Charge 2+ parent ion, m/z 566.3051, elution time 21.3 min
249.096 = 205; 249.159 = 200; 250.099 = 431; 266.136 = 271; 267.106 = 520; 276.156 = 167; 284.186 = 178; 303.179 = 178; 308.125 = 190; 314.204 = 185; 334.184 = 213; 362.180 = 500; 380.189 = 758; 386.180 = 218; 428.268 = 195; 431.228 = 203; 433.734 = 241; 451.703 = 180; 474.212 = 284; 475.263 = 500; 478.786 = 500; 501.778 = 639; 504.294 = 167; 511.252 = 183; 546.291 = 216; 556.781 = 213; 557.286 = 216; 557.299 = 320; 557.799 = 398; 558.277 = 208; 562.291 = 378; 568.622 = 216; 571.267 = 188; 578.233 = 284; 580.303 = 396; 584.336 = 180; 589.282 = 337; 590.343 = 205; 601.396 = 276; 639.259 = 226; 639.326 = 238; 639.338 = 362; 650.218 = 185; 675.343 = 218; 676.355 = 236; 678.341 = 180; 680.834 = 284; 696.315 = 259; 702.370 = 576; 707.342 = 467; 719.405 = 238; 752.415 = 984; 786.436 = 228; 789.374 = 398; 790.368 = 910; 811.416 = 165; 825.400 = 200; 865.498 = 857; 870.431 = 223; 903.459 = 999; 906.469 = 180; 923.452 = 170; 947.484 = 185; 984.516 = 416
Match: EHLLSYLEK (0.99)
Modified residues: none
Molecular formula: C52H82N12O16
Calculated mass: 1130.5972 Da
Error: -1.3 ppm
Share of listed intensity explained: 35%
Bonds covered: 6 of 8
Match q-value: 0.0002
What each peak is:
276.156 y2
639.338 y5
752.415 y6
865.498 y7
501.778 y8^2
267.106 b2
380.189 b3
580.303 b5
249.096 b2-H2O
362.180 b3-H2O
475.263 b4-H2O
562.291 b5-H2O
557.299 parent-H2O^2
557.799 parent-NH3^2
314.204 int. LLS

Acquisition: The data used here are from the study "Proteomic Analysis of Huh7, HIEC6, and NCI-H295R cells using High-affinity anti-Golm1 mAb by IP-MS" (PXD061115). Taxonomy: Homo sapiens. Sample conditions: strain: NCI-H295R; treatment: control IgG pull-down; extract: immunoprecipitation. Proteolysis was carried out with trypsin. Mass spectrometer used: Bruker Daltonics timsTOF series.